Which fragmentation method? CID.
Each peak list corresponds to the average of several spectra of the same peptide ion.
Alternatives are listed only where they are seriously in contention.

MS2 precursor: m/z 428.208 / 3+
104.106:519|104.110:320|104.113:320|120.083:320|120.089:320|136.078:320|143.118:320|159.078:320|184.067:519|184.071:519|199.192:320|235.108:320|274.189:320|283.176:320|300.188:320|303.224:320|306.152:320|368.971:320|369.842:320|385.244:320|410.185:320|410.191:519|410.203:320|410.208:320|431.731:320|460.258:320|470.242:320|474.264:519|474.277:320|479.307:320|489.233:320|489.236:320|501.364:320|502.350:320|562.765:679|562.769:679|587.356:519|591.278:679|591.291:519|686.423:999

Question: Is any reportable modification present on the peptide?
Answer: No modification to report.

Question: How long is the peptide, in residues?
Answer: It contains 11 residues.

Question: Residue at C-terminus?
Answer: K, lysine.

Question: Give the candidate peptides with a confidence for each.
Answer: TGFDMDDVVRK
Est. probability: 0.99
Lower-ranked matches: none close

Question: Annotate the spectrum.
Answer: immonium F 120.083 | b2 159.078 | y5-NH3 2+ 300.188 | y2 303.224 | b3 306.152 | y3-NH3 385.244 | y7 2+ 431.731 | y8 2+ 489.236 | y4 501.364 | y9 2+ 562.769 | y10 2+ 591.291